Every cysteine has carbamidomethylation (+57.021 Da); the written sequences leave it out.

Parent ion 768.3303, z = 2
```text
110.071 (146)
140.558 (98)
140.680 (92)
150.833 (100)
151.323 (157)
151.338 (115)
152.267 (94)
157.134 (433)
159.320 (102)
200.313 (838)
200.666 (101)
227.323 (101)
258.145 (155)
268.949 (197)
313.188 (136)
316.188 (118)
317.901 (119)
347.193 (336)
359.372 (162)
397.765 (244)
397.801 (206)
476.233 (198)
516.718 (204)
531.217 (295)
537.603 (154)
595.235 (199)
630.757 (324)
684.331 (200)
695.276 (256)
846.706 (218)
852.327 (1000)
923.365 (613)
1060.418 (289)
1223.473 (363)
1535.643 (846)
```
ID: ALQACNGDAHEAEK and a sodium ion in place of a proton (+21.982 Da), position not fixed by the fragments, probable, 90%
Measured neutral mass: 1534.646 Da
Labelled peaks: y3+ 347.193; y4+ 476.233; y6+ 684.331; y11+ 1223.473; b3+ 313.188; b8+ 852.327; b9+ 923.365; b10+ 1060.418; b11++ 595.235; b12++ 630.757; b13++ 695.276; y2-H2O+ 258.145; a2+ 157.134; prec+ 1535.643; immonium H 110.071

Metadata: Sample details: organism: Treponema phagedenis; material: cell pellet. Digest: trypsin. Spectra were acquired on Q Exactive.